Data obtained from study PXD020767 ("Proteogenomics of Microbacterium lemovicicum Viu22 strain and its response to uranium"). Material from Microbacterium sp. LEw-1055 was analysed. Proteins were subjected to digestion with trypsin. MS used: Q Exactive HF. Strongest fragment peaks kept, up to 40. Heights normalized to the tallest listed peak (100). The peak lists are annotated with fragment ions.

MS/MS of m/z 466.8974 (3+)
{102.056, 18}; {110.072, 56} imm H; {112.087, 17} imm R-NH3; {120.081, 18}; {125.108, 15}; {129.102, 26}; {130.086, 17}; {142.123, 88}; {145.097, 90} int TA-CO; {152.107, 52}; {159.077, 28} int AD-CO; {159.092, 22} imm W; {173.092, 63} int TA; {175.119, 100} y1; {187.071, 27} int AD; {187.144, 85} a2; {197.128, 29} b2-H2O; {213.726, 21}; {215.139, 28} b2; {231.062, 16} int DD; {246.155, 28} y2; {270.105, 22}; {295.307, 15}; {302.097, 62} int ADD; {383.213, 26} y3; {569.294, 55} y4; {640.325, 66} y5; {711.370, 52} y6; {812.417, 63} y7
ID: LTADDATAAWHAR
Conf.: 99%
Modified residues: none; Monoisotopic mass: 1397.6688 Da; Matched intensity: 76%; Observed mass: 1397.670 Da; Residues whose order the peaks leave open: L1-T2, A3-A6